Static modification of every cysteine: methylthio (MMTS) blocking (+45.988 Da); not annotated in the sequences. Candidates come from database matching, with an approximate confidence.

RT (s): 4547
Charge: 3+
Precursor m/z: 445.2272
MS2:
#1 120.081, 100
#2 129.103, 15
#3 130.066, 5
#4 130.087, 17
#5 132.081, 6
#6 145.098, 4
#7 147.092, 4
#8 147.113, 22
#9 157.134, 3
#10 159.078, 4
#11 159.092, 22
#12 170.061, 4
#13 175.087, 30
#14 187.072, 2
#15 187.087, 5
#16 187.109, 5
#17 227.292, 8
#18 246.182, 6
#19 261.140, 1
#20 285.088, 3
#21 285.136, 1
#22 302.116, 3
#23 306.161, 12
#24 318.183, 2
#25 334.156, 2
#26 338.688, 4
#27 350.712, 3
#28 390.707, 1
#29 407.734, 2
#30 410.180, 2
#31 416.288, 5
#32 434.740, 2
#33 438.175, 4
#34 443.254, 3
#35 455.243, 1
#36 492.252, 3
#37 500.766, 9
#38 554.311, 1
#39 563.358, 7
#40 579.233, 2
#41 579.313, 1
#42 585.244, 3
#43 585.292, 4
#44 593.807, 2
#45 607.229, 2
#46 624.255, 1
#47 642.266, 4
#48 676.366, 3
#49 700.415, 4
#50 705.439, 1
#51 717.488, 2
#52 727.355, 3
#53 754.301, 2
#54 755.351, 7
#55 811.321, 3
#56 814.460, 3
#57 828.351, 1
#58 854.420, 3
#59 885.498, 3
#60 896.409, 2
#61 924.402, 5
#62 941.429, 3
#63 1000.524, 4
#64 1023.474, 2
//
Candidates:
- FWDANHFGLVK 99%
Modifications: none | Monoisotopic mass: 1332.6615 Da | Explained intensity: 66% | Backbone bonds with an ion: 9 of 10 | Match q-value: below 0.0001 | Precursor neutral mass: 1332.660 Da | Residues the ladder does not order: G8-L9
Annotated peaks: imm F (120.081), y1-H2O (129.103), y1-NH3 (130.087), y1 (147.113), internal DA-CO (159.078), imm W (159.092), internal DA (187.072), y2 (246.182), internal HF (285.136), internal WD (302.116), a2 (306.161), internal FGL (318.183), b2 (334.156), y6^2 (350.712), y7^2 (407.734), y4 (416.288), y8-NH3^2 (434.740), internal DANH (438.175), y8^2 (443.254), internal HFGL (455.243), y9-NH3^2 (492.252), y9^2 (500.766), y5 (563.358), y10-NH3^2 (585.292), y10^2 (593.807), y6 (700.415), b6-NH3 (754.301), y7 (814.460), y8 (885.498), y9 (1000.524)

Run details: The sample analysed here came from Arabidopsis thaliana. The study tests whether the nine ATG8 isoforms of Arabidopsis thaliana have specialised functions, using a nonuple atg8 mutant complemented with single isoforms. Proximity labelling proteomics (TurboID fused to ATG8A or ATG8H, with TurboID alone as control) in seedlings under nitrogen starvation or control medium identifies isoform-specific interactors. The peptides come from proteins digested with trypsin. The peptide ions were fragmented by HCD; the mass spectrometer was Orbitrap Exploris 480.